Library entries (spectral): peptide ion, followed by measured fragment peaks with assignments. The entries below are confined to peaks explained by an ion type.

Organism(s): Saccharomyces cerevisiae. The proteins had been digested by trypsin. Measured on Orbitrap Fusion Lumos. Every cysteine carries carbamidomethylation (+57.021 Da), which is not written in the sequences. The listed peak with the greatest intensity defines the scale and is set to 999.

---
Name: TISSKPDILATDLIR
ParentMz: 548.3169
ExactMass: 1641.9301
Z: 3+
mz_array: [1126.648,1108.639,955.547,914.572,842.463,824.453,814.467,801.484,783.475,771.952,771.451,729.379,714.908,706.403,705.903,688.400,670.390,627.875,617.362,600.335,599.351,563.828,516.315,454.266,439.255,401.287,392.240,335.698,326.171,309.184,303.166,302.171,288.203,285.156,217.082,216.133,215.139,213.087,198.124,187.144,185.129,175.119,157.134]
intensity_array: [454,32,26,58,174,35,17,175,16,22,20,51,437,68,66,525,37,91,323,46,17,44,131,19,22,125,14,14,43,12,48,12,23,35,11,55,156,22,11,999,10,46,11]
ion: ["y10","y10-H2O","b9","y8","b8","b8-H2O","a8","y7","y7-H2O","y14(2+)+i","y14(2+)","b7","y13(2+)","y13-H2O(2+)+i","y13-H2O(2+)","y6","y6-H2O","y11(2+)","y5","y5-NH3","y5-H2O","y10(2+)","y4","int(KPDI)","int(PDIL)","y3","y7-H2O(2+)","y6-H2O(2+)","int(PDI)","y5(2+)","int(SSK)","b3","y2","int(SSK-H2O)","int(TD)","int(SK)","b2","int(PD)","int(SK-H2O)","a2","int(LA)","y1","int(LA-CO)"]
Confidence: confident